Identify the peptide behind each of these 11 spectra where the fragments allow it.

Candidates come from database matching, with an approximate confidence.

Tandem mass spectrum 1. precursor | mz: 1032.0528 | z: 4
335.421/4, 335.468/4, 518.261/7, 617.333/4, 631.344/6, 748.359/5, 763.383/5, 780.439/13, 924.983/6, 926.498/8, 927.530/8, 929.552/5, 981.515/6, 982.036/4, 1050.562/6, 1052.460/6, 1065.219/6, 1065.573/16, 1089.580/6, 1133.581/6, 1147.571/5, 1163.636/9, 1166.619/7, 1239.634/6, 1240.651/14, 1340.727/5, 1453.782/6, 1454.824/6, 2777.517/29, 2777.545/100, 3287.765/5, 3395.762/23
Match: GIAEFIVMAADTEPLEILLHLPLLC(+57.02)EDKNVPYVFVR - probable
Modifications: carbamidomethylation on C25
Precursor error: +2.2 ppm
Explained intensity: 53%
Residues whose order the peaks leave open: G1-F5, M8-A9, A10-T12, L15-H20, P22-L24, C25-V30, P31-R36
What each peak is:
2777.545: y23
3395.762: y29
780.439: y6
518.261: b5
1065.219: y27+++
924.983: y15++
981.515: y16++
1453.782: y24++
631.344: b6
1340.727: y22++
763.383: y12++

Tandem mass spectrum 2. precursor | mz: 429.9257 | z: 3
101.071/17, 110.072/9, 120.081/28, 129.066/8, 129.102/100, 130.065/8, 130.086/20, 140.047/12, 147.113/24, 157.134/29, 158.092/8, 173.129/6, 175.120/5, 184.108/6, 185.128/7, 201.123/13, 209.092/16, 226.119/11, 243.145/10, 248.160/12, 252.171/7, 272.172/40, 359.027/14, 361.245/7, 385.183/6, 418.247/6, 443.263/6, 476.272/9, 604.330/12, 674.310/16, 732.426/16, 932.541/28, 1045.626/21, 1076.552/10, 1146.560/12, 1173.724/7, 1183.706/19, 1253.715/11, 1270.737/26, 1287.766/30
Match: no peptide assigned

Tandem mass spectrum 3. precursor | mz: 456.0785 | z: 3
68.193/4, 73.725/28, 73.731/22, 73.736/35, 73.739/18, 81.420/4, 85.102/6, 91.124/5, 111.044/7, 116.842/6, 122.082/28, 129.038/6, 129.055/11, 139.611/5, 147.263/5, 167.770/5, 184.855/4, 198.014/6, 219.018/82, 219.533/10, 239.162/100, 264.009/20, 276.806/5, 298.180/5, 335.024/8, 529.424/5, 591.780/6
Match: unknown

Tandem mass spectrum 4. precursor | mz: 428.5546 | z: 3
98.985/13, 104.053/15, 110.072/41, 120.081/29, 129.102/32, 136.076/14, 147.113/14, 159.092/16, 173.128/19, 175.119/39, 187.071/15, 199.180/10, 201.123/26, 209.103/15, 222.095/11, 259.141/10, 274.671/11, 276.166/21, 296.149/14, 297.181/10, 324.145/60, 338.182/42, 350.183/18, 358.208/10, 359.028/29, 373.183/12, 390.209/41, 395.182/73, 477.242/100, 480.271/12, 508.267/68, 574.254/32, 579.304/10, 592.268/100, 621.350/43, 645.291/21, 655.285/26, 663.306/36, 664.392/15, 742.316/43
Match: HLPEDPRYTR - unlikely
What each peak is:
592.268: b5
477.242: b4
338.182: y5-NH3++
110.072: Imm-H
175.119: y1
574.254: b5-H2O
276.166: y2
136.076: Imm-Y
259.141: y2-NH3

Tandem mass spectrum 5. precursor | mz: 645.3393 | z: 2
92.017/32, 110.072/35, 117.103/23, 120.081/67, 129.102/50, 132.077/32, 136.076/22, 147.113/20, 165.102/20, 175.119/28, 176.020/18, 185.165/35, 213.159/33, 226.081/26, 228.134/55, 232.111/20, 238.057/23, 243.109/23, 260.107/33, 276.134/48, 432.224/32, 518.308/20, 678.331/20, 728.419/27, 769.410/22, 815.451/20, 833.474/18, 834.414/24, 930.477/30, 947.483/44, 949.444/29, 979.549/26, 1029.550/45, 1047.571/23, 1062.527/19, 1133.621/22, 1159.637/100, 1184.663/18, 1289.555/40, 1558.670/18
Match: unassigned

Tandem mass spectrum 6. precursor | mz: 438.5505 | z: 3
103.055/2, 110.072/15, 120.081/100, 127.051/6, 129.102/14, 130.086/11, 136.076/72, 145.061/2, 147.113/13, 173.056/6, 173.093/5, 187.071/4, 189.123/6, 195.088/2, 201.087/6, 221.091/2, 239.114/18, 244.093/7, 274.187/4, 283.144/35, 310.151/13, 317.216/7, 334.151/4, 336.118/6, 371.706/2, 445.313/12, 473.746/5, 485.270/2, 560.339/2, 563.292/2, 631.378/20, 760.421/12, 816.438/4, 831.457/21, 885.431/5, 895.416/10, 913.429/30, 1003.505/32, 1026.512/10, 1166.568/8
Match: unassigned

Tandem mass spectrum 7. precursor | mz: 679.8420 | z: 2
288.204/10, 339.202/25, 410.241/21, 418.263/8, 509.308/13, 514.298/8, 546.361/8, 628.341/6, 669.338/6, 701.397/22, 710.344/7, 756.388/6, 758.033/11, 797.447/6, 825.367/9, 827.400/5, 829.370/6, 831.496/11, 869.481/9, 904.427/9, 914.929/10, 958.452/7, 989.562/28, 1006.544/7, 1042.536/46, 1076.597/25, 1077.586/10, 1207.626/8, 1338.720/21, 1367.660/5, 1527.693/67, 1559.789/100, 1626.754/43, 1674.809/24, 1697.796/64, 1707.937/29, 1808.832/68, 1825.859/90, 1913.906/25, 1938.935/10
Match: none found

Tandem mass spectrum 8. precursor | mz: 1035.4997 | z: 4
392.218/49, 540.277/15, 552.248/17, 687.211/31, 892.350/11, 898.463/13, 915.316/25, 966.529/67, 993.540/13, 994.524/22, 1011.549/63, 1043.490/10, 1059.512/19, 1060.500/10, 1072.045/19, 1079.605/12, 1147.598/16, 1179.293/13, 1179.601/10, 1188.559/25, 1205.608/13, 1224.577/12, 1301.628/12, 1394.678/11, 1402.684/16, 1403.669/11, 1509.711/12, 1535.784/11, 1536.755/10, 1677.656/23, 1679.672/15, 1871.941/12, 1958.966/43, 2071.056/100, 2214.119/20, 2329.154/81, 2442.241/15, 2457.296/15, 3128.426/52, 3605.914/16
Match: ILSASPQSNIPEDDDDIDAALSDLQLTLEGSSHSTTSPAK - probable
Modifications: none
Precursor error: -0.4 ppm
Explained intensity: 50%
Residues whose order the peaks leave open: I1-N9, P11-D16, A20-L21, D23-L26, G30-K40
What each peak is:
2329.154: y23
1011.549: b10
3128.426: y30
1958.966: y19
687.211: PEDDDD internal
1188.559: y12
994.524: b10-NH3
2214.119: y22
1072.045: y21++
1059.512: y11
1402.684: y14
2442.241: y24
540.277: PQSNI internal
993.540: b10-H2O
898.463: b9
1871.941: y18
1301.628: y13
1043.490: y30+++

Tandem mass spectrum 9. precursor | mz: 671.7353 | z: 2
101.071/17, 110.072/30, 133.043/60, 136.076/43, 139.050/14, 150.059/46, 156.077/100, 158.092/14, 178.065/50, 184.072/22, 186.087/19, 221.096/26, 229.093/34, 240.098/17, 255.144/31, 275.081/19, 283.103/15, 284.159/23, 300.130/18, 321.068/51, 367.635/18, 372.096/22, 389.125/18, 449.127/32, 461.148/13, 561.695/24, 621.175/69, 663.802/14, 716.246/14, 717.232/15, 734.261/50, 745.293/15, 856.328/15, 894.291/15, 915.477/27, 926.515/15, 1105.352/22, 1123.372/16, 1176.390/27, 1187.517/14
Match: C(+57.02)C(+57.02)QGDLC(+57.02)NNAM - confident
Modifications: carbamidomethylation on C1, carbamidomethylation on C2 and carbamidomethylation on C7
Precursor error: -0.7 ppm
Explained intensity: 45%
Residues whose order the peaks leave open: G4-D5
What each peak is:
621.175: b5
133.043: a1
321.068: b2
734.261: b6
150.059: y1
449.127: b3
1176.390: b10-NH3
221.096: y2
1105.352: b9-NH3
389.125: C(+57.02)NN internal
300.130: NNA internal
101.071: Imm-Q
717.232: b6-NH3
894.291: b7
716.246: b6-H2O
461.148: C(+57.02)QGD internal

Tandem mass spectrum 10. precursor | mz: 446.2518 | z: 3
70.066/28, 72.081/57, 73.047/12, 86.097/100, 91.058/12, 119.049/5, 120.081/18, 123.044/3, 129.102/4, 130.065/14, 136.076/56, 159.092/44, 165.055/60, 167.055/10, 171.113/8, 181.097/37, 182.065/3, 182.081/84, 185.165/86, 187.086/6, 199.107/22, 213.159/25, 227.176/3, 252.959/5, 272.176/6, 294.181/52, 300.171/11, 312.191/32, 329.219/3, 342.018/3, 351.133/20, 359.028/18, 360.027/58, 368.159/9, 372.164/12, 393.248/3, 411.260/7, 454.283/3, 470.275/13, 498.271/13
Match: unknown

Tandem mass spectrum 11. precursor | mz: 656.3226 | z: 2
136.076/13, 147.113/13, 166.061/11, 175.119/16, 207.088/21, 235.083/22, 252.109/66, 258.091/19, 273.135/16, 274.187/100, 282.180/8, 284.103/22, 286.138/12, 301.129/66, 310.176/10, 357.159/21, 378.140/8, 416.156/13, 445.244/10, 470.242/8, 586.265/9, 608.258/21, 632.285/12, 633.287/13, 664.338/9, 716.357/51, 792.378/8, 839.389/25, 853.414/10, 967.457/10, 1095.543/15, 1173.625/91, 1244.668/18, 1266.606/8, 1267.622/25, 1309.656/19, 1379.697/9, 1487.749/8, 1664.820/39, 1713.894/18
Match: unidentified

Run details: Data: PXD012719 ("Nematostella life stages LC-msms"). Taxon: Nematostella vectensis. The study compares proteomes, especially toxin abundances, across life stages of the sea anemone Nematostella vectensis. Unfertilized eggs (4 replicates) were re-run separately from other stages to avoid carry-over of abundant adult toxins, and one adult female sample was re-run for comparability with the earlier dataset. Proteolysis was carried out with trypsin. MS instrument: Q Exactive. The software merged each recognised isotope cluster into one peak at charge 1.